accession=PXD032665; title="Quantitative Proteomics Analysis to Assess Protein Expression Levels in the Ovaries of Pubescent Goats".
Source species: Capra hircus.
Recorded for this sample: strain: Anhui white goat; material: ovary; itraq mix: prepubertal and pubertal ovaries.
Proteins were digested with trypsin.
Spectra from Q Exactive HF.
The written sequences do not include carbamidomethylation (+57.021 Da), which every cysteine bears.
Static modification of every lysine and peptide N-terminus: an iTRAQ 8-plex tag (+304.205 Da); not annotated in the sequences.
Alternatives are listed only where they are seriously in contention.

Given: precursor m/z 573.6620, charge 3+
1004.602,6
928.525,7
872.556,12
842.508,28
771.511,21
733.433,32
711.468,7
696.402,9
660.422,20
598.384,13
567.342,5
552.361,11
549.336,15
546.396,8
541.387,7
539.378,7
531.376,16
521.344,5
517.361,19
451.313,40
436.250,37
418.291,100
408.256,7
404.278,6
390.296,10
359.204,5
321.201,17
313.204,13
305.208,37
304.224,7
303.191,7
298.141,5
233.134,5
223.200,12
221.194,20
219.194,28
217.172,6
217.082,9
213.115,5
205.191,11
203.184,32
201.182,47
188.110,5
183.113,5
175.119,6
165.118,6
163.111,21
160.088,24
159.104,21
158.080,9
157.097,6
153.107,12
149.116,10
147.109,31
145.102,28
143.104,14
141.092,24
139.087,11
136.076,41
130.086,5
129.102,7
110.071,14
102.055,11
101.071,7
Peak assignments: [(451.313, "y1 +K"), (552.361, "y2 +T"), (418.291, "b1 +L"), (531.376, "b2 +L"), (660.422, "b3 +E"), (390.296, "a1"), (101.071, "imm Q"), (102.055, "imm E"), (136.076, "imm Y"), (305.208, "tag ion")]
Putative peptide: LLEYDTQTK (95%)
Chemical formula: C63[13C]14H127N17[15N]2O24; Share of listed intensity explained: 28%; Bond coverage: 5 of 8; Precursor neutral mass: 1717.964 Da; Stretches of unproven order: Y4-Q7